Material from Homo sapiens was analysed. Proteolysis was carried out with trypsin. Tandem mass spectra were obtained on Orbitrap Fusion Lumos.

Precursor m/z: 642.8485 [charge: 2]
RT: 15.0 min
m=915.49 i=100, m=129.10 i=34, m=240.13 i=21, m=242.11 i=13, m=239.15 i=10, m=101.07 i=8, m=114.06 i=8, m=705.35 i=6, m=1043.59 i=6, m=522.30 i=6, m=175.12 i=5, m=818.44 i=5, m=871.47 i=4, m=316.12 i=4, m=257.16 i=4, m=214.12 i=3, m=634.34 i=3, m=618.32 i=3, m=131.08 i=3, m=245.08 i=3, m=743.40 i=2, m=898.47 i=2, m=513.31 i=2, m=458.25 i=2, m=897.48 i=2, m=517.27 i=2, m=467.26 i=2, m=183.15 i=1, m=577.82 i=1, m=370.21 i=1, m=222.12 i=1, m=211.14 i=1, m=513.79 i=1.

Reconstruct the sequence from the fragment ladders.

The neutral mass calculated from the precursor m/z 642.8485 and charge 2+ is 1283.682 Da.

y series, C-terminal residue first, counted from water plus a proton (19.018):
y1 175.12: +156.10 = R
y? 517.27: +342.15 = a stretch that the mass alone does not identify
y? 618.32: +101.05 = T
y? 705.35: +87.03 = S
y? 818.44: +113.09 = L/I
y? 915.49: +97.05 = P
y? 1043.59: +128.10 = K
Delta mass, final y ion to intact peptide (MH+): 241.10 = a stretch that the mass alone does not identify

b ladder, read from the N-terminal end, beginning with a proton (1.007):
b1 114.06: +113.05 = A with the terminal +42.01
b2 242.11: +128.05 = Q
b3 370.21: +128.10 = K
b4 467.26: +97.05 = P

Result: (ac)-AQKPLST(342.15 Da)R, incomplete where a mass is shown. L = Leu or Ile.

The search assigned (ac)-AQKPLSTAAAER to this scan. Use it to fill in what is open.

AAAE accounts for the 342.15 gap (calc. 342.154).
Calculated mass 1283.683 Da; observed 1283.682 Da.

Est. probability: 99%
Interpreted peaks: 175.12 [y1], 517.27 [y5], 618.32 [y6], 705.35 [y7], 818.44 [y8], 915.49 [y9], 458.25 [y9 2+], 1043.59 [y10], 522.30 [y10 2+], 114.06 [b1], 242.11 [b2], 370.21 [b3], 467.26 [b4], 897.48 [y9-H2O], 898.47 [y9-NH3], 513.79 [y10-NH3 2+], 577.82 [y11-NH3 2+], 214.12 [a2], 634.34 [precursor-NH3 2+], 183.15 [internal PL-CO], 211.14 [internal PL], 257.16 [internal QK], 101.07 [imm Q]